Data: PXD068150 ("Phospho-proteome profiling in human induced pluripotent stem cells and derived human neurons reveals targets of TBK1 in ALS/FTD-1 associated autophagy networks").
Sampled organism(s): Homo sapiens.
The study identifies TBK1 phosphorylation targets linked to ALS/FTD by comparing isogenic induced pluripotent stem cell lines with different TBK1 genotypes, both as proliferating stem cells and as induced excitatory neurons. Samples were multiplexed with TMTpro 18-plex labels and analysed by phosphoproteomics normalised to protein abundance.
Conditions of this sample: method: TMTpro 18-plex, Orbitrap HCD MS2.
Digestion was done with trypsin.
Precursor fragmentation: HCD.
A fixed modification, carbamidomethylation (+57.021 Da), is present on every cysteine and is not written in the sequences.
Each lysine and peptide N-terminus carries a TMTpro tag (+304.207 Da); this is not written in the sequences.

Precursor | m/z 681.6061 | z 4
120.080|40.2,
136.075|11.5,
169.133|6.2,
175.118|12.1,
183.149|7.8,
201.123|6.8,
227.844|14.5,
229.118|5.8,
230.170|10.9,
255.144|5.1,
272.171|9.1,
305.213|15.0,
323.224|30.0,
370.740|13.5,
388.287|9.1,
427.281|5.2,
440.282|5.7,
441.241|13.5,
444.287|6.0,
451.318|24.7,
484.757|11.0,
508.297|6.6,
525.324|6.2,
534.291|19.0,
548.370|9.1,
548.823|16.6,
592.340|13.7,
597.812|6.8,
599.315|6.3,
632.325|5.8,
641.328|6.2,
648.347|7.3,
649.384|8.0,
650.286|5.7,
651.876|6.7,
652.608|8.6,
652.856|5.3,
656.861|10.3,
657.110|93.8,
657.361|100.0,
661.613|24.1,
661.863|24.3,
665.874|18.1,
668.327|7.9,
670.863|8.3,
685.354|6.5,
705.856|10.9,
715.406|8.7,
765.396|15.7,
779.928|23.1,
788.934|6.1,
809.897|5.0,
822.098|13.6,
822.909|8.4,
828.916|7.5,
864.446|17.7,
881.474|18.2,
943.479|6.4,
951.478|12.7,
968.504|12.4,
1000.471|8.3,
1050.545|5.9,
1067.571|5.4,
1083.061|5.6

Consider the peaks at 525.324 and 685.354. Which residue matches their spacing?
The step is 160.030; cysteine (C) with carbamidomethylation has residue mass 160.031 and matches it.

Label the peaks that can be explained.
y(1) = 175.118, y(2) = 272.171, y(4) = 525.324, y(5) = 685.354, y(7) = 881.474, y(7) 2+ = 441.241, y(8) = 968.504, y(8) 2+ = 484.757, y(9) = 1067.571, y(9) 2+ = 534.291, y(11) 2+ = 648.347, y(13) 2+ = 765.396, y(14) 2+ = 822.909, y(16) 2+ = 943.479, b(7) 2+ = 597.812, b(8) 2+ = 641.328, b(11) 2+ = 828.916, y(2)-NH3 = 255.144, y(4)-NH3 = 508.297, y(5)-NH3 = 668.327, y(7)-NH3 = 864.446, y(8)-NH3 = 951.478, y(9)-NH3 = 1050.545, y(19)-H3PO4 2+ = 1083.061, b(4)-H3PO4 2+ = 370.740, b(5)-H3PO4 2+ = 427.281, b(7)-H3PO4 2+ = 548.823, b(8)-H3PO4 2+ = 592.340, b(8)-H2O 2+ = 632.325, b(9)-H3PO4 2+ = 665.874, b(9)-H2O 2+ = 705.856, b(10)-H3PO4 2+ = 715.406, b(11)-H3PO4 2+ = 779.928, parent-H3PO4 4+ = 657.110, internal VE-CO = 201.123, internal VE = 229.118, imm F = 120.080, whole tag = 305.213, parent-H3PO4 4+ isotope = 657.361

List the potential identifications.
RPLS[Phospho]IQDSFVEVSPVCPRPR (prob. 99%)

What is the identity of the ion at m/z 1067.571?
m/z 1067.571 is identified as y(9), representing the last 9 residues (VSPVCPRPR), charge 1+.